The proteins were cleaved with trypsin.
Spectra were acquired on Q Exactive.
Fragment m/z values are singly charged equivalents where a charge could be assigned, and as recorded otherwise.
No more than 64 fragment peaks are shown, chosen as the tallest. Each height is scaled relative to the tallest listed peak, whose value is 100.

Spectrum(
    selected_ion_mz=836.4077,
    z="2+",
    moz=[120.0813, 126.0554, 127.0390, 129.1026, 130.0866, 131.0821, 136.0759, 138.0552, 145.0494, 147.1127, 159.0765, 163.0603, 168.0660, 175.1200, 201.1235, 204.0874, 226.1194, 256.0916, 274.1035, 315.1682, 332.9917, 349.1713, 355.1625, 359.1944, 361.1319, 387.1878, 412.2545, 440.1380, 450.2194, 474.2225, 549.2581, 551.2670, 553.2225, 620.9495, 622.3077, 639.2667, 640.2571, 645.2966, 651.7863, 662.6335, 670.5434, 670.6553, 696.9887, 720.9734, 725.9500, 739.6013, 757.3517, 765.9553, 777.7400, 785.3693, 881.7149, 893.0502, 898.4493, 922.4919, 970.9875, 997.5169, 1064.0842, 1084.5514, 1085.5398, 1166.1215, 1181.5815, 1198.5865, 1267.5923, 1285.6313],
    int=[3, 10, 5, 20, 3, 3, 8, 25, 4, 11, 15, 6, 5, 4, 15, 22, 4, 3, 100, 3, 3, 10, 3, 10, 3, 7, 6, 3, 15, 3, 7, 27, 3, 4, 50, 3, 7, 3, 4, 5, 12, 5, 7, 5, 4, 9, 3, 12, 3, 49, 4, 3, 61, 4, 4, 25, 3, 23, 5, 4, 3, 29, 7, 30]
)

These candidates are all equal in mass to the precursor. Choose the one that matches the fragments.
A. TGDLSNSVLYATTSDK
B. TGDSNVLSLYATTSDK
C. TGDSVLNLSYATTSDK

Choice A, TGDLSNSVLYATTSDK.

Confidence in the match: secure
Ion assignments: 129.10 -> y1-18, 130.09 -> y1-17, 131.08 -> a2, 136.08 -> imm. Y, 147.11 -> y1, 159.08 -> b2, 201.12 -> int. LS, 256.09 -> b3-18, 274.10 -> b3, 315.17 -> int. LSN, 349.17 -> y3, 359.19 -> a4, 387.19 -> b4, 450.22 -> y4, 474.22 -> b5, 551.27 -> y5, 622.31 -> y6, 785.37 -> y7, 898.45 -> y8, 997.52 -> y9, 1084.55 -> y10, 1198.59 -> y11, 1285.63 -> y12